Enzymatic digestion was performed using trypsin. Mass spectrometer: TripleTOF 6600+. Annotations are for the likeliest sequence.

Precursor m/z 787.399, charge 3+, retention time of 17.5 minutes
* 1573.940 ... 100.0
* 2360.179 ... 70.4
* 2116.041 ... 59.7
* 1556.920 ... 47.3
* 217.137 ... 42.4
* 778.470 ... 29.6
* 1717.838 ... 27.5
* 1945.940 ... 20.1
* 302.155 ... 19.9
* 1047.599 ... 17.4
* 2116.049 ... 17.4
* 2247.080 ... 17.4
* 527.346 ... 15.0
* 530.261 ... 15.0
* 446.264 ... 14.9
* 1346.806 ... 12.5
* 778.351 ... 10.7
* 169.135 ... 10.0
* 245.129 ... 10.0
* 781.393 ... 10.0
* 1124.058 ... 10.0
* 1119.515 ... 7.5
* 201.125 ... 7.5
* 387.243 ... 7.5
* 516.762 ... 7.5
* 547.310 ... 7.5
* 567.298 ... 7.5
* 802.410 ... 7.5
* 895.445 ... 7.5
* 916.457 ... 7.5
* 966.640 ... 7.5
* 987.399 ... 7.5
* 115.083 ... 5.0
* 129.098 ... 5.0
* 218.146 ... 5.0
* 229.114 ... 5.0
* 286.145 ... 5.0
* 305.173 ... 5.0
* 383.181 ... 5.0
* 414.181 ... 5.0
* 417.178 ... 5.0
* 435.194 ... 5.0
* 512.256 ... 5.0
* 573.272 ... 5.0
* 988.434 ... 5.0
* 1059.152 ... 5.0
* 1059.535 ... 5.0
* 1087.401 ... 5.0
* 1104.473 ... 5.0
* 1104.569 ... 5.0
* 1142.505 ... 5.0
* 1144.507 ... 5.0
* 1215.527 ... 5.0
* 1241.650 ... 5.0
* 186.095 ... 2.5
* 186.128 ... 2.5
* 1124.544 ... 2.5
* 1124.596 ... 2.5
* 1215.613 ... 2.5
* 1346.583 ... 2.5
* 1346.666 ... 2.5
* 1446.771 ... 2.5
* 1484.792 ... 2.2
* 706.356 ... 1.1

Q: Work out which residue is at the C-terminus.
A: That is lysine (K).

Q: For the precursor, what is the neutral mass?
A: 2359.175 Da, calculated as (m/z − 1.00728) × 3.

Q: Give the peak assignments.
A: [(217.137, "a2"), (245.129, "b2"), (302.155, "b3"), (417.178, "internal-MGLD"), (446.264, "y4"), (512.256, "b5-H2O"), (516.762, "y9++"), (530.261, "b5"), (547.310, "y5"), (781.393, "precursor-H2O+++"), (895.445, "y8"), (916.457, "b9-H2O"), (1124.058, "y21++"), (1215.613, "y11-NH3"), (1241.650, "b12"), (1717.838, "y16"), (1945.940, "y18"), (2116.049, "y20"), (2247.080, "y21"), (2360.179, "precursor")]

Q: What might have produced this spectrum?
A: IMGLDLPHGGHLSHGYQTPTTK - 0.99

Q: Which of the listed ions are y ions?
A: y4, y5, y8, y9, y16, y18, y20 and y21.